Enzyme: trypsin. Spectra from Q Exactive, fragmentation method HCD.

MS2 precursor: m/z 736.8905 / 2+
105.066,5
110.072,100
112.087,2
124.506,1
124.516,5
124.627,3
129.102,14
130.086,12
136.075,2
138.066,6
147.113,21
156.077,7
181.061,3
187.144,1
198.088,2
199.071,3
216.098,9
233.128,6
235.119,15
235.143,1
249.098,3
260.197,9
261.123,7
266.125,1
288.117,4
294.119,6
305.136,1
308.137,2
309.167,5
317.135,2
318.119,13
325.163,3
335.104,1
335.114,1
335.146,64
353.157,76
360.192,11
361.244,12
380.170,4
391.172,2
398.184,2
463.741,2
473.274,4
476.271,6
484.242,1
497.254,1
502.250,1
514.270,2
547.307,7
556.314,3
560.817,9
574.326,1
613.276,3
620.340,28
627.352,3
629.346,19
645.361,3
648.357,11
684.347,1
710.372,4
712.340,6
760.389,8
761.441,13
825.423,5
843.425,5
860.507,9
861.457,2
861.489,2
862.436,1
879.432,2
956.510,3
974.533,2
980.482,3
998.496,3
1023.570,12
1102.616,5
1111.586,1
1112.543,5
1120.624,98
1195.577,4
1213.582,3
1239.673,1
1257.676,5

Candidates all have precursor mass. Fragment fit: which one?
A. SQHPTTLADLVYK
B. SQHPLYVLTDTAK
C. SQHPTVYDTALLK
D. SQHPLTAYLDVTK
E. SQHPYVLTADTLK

(E)

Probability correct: 99%
What each peak is: 110.072 imm H, 1120.624 y_10, 353.157 b_3, 335.146 b_3-H2O, 620.340 y_11-H2O^2, 147.113 y_1, 629.346 y_11^2, 235.119 internal HP, 129.102 y_1-H2O, 761.441 y_7, 361.244 y_3, 1023.570 y_9, 130.086 y_1-NH3, 360.192 internal PYV, 648.357 y_6, 860.507 y_8, 216.098 b_2, 560.817 y_10^2, 260.197 y_2, 261.123 internal PY, 547.307 y_5, 476.271 y_4, 712.340 b_6, 233.128 internal PY-CO, 1112.543 b_10, 1102.616 y_10-H2O, 825.423 b_7, 1257.676 y_11, 473.274 internal PYVL, 288.117 internal TAD, 1195.577 b_11-H2O, 613.276 b_5, 325.163 a_3, 199.071 b_2-NH3, 1213.582 b_11, 980.482 b_9-NH3, 645.361 internal PYVLTA, 463.741 b_8^2, 136.075 imm Y, 398.184 internal HPY, 198.088 b_2-H2O, 684.347 a_6, 497.254 internal HPYV, 574.326 internal PYVLT, 1239.673 y_11-H2O, 266.125 internal QH